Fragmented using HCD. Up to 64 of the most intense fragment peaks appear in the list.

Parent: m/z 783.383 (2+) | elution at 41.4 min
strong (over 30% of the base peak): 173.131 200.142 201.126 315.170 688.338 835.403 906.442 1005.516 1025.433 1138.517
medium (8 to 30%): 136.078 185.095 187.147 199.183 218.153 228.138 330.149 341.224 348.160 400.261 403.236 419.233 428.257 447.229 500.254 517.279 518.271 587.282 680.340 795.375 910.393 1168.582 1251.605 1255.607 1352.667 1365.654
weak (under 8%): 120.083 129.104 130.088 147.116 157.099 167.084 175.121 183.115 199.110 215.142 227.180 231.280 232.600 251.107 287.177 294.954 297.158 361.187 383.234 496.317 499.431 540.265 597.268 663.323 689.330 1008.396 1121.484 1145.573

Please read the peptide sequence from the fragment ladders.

The neutral mass calculated from the precursor m/z 783.383 and charge 2+ is 1564.751 Da.

The y series is read from the C-terminus and starts from water plus a proton (19.018):
y1 147.116: +128.098 = K
y2 218.153: +71.037 = A
y4 403.236: +185.083 = a gap (could be A + N, or G + Q, in either order)
y5 517.279: +114.043 = N
y6 680.340: +163.061 = Y
y7 795.375: +115.035 = D
y9 1025.433: +230.058 = a gap consistent with D + D
y10 1138.517: +113.084 = L/I
y11 1251.605: +113.088 = L/I
y12 1365.654: +114.049 = N
MH+ - last y ion: 200.10 = a gap (could be L/I + S, or T + V, in either order)

b series | from N-terminus | start H+ (1.007):
b2 201.126: +200.119 = a gap (could be L/I + S, or T + V, in either order)
b3 315.170: +114.044 = N
b4 428.257: +113.087 = L/I

These singly charged ions give only part of the sequence: <200.119>NLL<230.058>DYN<185.083>AK. L stands for leucine or isoleucine, which have the same mass.

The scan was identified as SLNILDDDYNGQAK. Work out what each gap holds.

Gap 200.119 -> SL (200.116)
Gap 230.058 -> DD (230.054)
Gap 185.083 -> GQ (185.080)
The whole peptide comes to 1564.737 Da, against 1564.751 measured.

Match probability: 99%
Annotation:
147.116,y1
218.153,y2
403.236,y4
517.279,y5
680.340,y6
795.375,y7
1025.433,y9
1138.517,y10
1251.605,y11
1365.654,y12
201.126,b2
315.170,b3
428.257,b4
129.104,y1-H2O
130.088,y1-NH3
200.142,y2-H2O
500.254,y5-NH3
663.323,y6-NH3
1008.396,y9-NH3
1121.484,y10-NH3
183.115,b2-H2O
297.158,b3-H2O
173.131,a2
287.177,a3
400.261,a4
199.183,internal-IL-CO
227.180,internal-IL
228.138,internal-LN
341.224,internal-LNI
136.078,imm(Y)